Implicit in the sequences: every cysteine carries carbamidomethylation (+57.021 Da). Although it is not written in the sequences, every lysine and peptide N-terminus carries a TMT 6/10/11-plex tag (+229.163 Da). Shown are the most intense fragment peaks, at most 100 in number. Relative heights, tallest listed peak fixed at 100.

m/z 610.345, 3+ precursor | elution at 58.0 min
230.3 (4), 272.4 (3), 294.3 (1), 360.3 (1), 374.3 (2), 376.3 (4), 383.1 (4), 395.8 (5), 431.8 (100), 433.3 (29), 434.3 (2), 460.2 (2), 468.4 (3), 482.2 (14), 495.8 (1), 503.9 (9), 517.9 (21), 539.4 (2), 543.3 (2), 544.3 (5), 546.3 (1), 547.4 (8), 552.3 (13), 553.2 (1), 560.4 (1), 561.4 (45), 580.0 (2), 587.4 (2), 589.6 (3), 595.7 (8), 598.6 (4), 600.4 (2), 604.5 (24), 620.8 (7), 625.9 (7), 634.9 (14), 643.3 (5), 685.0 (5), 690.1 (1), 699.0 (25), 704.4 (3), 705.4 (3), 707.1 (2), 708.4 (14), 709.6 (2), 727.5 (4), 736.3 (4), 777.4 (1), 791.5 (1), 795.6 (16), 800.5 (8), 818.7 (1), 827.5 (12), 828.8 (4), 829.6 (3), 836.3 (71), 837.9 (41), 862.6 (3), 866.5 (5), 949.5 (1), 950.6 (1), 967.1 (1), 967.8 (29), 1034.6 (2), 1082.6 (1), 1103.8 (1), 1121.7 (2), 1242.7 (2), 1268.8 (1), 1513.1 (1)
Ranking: {"KCDTASFQGK": "99%"}
Share of listed intensity explained: 60% | Backbone bonds with an ion: 9 of 9 | Protein: Kinesin-like protein (PAPYR_8701, A0ABQ8UFJ9) | Protein positions: 736-745 | Species: Paratrimastix pyriformis | Neutral mass: 1828.013 Da
Fragment matches: b_3²⁺ (431.8); y_3 (561.4); y_2 (433.3); y_7 (967.8); b_8²⁺ (699.0); parent-H2O³⁺ (604.5); b_5²⁺ (517.9); y_5 (795.6); b_7²⁺ (634.9); y_4 (708.4); b_4²⁺ (482.2); b_6-H2O²⁺ (552.3); b_7-H2O²⁺ (625.9); y_6 (866.5); y_3-NH3 (544.3); y_1 (376.3); b_9²⁺ (727.5); b_3 (862.6); y_2 isotope (434.3); b_5 (1034.6); b_1 (587.4); y_4 isotope (709.6); y_8 (1082.6)

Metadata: Sample origin: Paratrimastix pyriformis. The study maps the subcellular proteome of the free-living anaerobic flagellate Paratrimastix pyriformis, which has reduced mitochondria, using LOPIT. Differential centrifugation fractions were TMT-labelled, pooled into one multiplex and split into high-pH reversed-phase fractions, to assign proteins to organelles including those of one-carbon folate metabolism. Recorded for this sample: material: cells; tmt channels: differential centrifugation subcellular fractions (LOPIT). Proteolysis was carried out with trypsin. The instrument in this experiment was Orbitrap Fusion; ions were fragmented by CID. Fragment masses are of low resolution, good to about 0.5 m/z.